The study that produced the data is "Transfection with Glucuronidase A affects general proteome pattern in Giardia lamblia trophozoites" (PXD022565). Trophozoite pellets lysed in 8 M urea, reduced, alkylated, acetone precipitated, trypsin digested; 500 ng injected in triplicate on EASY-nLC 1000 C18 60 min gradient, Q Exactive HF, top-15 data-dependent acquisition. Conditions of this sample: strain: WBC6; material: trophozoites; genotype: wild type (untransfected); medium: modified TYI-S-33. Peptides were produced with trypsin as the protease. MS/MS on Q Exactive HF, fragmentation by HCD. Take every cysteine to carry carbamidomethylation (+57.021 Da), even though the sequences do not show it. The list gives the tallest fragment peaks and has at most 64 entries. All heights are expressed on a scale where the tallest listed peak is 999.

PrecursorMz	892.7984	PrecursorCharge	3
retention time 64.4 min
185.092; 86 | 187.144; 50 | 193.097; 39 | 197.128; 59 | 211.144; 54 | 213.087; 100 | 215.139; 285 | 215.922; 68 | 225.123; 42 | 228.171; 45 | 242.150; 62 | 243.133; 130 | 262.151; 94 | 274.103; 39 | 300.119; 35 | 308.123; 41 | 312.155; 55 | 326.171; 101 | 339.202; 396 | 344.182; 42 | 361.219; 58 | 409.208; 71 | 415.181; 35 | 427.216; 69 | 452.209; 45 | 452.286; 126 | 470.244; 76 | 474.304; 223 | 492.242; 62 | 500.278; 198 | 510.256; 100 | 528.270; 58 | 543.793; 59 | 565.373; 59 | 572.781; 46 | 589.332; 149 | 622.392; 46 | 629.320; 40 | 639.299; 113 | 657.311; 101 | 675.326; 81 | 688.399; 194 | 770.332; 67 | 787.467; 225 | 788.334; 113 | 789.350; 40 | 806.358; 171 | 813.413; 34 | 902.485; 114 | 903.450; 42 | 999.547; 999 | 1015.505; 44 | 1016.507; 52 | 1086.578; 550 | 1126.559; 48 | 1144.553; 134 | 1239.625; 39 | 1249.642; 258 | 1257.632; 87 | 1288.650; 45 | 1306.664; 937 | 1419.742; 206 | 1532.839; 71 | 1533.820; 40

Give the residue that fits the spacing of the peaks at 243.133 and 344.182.
For a gap of 101.049, the match is threonine (T), with residue mass 101.048.

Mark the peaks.
262.151 → y2 +SR
361.219 → y3 +V
474.304 → y4 +L
589.332 → y5 +D
688.399 → y6 +V
787.467 → y7 +V
902.485 → y8 +D
999.547 → y9 +P
500.278 → y9++
1086.578 → y10 +S
543.793 → y10++
1249.642 → y11 +Y
1306.664 → y12 +G
1419.742 → y13 +L
1532.839 → y14 +L
243.133 → b2 +EI
344.182 → b3 +T
675.326 → b6 +TTE
806.358 → b7 +M
1016.507 → b9 +PL
1144.553 → b10 +Q
1257.632 → b11 +L
1288.650 → y12-H2O
225.123 → b2-H2O
326.171 → b3-H2O
427.216 → b4-H2O
528.270 → b5-H2O
657.311 → b6-H2O
1239.625 → b11-H2O
215.139 → a2
185.092 → internal SP
211.144 → internal PL
213.087 → internal PD
242.150 → internal LQ
300.119 → internal SPD
308.123 → internal GYS
312.155 → internal PDV
339.202 → internal PLQ
452.286 → internal PLQL
470.244 → internal MPLQ
565.373 → internal PLQLL
622.392 → internal PLQLLG

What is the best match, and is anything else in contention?
EITTTEMPLQLLGYSPDVVDLVSR
Confidence: 99%

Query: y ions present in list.
y2, y3, y4, y5, y6, y7, y8, y9, y10, y11, y12, y13 and y14.